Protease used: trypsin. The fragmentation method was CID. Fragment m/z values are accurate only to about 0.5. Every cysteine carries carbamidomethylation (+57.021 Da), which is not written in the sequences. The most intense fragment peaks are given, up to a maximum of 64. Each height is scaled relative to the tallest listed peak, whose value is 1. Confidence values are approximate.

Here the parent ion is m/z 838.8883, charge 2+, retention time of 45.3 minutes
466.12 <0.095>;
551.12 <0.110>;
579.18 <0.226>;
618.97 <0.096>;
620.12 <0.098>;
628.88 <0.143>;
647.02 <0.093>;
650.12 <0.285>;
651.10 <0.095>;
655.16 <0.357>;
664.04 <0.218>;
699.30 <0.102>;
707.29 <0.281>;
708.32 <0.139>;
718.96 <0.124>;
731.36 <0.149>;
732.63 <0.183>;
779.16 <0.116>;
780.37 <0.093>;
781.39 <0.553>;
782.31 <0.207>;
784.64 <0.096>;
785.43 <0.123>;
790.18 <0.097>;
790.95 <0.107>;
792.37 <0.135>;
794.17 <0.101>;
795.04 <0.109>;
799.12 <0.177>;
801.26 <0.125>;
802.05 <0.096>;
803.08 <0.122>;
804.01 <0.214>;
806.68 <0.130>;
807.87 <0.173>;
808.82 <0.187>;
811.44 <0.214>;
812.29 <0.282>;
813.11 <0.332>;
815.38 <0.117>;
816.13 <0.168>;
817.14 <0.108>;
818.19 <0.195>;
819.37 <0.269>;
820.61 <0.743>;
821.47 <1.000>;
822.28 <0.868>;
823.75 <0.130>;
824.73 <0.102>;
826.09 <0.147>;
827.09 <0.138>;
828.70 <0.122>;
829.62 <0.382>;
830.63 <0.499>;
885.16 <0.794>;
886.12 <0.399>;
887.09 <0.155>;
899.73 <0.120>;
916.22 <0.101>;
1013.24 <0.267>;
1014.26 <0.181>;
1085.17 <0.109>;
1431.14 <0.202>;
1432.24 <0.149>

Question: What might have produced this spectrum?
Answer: DFCQLKPYYTDAR (secure)

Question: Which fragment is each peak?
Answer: 551.12 = b4, 647.02 = b5-NH3, 664.04 = b5, 781.39 = y12++, 829.62 = precursor-H2O++, 830.63 = precursor-NH3++, 885.16 = y7, 886.12 = y7 iso1, 1013.24 = y8, 1014.26 = y8 iso1

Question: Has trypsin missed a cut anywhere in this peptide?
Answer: The peptide contains none.

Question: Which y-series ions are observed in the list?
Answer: y7, y8 and y12.